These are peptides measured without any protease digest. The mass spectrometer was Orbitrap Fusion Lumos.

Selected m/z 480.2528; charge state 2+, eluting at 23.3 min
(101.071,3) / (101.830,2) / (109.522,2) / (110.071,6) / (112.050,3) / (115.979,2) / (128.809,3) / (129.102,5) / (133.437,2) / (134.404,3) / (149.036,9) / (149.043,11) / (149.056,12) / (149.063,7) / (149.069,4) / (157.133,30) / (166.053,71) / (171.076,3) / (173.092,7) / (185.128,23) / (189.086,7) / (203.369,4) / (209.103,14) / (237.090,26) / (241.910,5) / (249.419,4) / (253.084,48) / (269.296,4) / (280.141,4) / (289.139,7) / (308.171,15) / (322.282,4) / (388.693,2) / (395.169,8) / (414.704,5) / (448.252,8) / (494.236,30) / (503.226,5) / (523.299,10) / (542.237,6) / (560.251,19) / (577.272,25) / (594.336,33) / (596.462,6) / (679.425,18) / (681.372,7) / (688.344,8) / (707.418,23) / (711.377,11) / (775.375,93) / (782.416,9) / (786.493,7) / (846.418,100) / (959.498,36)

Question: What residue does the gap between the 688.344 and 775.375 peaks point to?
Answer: The gap comes to 87.031. The residue that fits is serine (S), residue mass 87.032.

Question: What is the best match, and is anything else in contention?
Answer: {"IASKGHISM(+15.99)": "99%"}

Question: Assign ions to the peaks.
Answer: immonium H 110.071, a2+ 157.133, y1+ 166.053, b2+ 185.128, y2-CH4SO+ 189.086, y2+ 253.084, int. GHI 308.171, y8-H2O++ 414.704, precursor-CH4SO++ 448.252, y4+ 503.226, y5-H2O+ 542.237, y5+ 560.251, b6+ 594.336, a7+ 679.425, y6+ 688.344, b7+ 707.418, y7-CH4SO+ 711.377, y7+ 775.375, y8-CH4SO+ 782.416, y8+ 846.418, precursor+ 959.498

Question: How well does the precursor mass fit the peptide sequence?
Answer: That is an error of +0.5 ppm, since the calculated m/z is 480.2526.

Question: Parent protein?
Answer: Histone acetyltransferase KAT6B (KAT6B, Q8WYB5), residues 1917 to 1925.

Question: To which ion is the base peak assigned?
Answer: That peak, m/z 846.418, is y8+: the last 8 residues (ASKGHISM), charge 1+.

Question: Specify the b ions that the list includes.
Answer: b2, b6 and b7.